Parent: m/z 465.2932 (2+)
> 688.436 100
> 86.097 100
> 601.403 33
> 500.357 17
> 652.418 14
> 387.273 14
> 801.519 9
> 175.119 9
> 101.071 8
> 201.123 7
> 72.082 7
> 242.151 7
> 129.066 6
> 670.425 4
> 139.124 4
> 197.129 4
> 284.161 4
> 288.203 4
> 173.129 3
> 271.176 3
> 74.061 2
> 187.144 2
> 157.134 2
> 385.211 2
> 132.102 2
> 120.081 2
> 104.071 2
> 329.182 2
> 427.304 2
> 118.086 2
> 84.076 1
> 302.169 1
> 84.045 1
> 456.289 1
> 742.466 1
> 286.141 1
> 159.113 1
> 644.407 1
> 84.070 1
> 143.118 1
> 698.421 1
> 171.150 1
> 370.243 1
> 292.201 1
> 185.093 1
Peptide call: GAISTIVLR
Probability: 0.99
Modifications: none
Calculated mass: 928.5706 Da
Error: +1.4 ppm
Intensity explained: 87%
Bonds covered: 7 of 8
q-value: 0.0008
Protein: T-complex protein 1 subunit theta (CCT8, P50990)
Residues: 370-378
Taxon: Homo sapiens
Residues the ladder does not order: G1-A2
Peaks accounted for: immonium V = 72.082, immonium T = 74.061, immonium L/I = 86.097, a(2) = 101.071, b(2) = 129.066, internal IS-CO = 173.129, y(1) = 175.119, internal IS = 201.123, b(3) = 242.151, y(2)-NH3 = 271.176, internal IST-H2O = 284.161, y(2) = 288.203, y(5)-H2O 2+ = 292.201, internal IST = 302.169, b(4) = 329.182, y(3)-NH3 = 370.243, y(3) = 387.273, prec-H2O 2+ = 456.289, y(4) = 500.357, y(5) = 601.403, y(6)-H2O = 670.425, y(6) = 688.436, y(7) = 801.519

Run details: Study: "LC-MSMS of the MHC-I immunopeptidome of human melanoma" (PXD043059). Source organism: Homo sapiens. The sample: extract: MHC class I immunoprecipitated peptides. Protease digestion: not performed. The instrument was orbitrap.